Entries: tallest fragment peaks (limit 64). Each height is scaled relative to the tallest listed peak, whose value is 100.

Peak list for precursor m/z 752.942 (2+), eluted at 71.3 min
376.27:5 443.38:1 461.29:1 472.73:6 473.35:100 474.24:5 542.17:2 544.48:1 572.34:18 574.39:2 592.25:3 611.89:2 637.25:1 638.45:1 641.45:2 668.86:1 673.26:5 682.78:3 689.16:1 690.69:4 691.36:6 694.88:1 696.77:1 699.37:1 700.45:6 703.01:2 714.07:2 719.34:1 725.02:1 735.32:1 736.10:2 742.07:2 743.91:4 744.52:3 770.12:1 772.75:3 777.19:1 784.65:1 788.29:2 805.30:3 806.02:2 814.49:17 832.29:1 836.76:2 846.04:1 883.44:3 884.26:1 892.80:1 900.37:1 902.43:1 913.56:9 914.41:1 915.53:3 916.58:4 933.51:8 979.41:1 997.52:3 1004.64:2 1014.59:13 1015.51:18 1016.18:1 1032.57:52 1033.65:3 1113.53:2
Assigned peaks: 376.27 is y1; 473.35 is y2; 474.24 is y2+i; 572.34 is y3; 592.25 is b5; 691.36 is b6; 700.45 is y4; 743.91 is prec-H2O^2; 805.30 is b7; 814.49 is y5; 913.56 is y6; 914.41 is y6+i; 915.53 is b8-H2O; 916.58 is b8-NH3; 933.51 is b8; 1004.64 is a9; 1014.59 is b9-H2O; 1015.51 is b9-NH3; 1032.57 is b9; 1033.65 is b9+i
Likeliest peptide: FLMSLVNQVPK[TMT6plex] 99%
Formula: C67[13C]4H118N15[15N]O17S | Theoretical neutral mass: 1503.8686 Da | Matched intensity: 77% | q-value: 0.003 | Precursor neutral mass: 1503.869 Da | Stretches of unproven order: F1-L5

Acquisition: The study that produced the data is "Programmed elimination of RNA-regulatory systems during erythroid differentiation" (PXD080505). The study covers Homo sapiens and Mus musculus. The sample: material: sorted blood reticulocytes; method: TMT multiplexed, SPS-MS3 with FAIMS; fraction: BPRP fraction 08. The peptides come from proteins digested with trypsin. For these spectra the fragmentation method was CID. Fragment masses are of low resolution, good to about 0.5 m/z.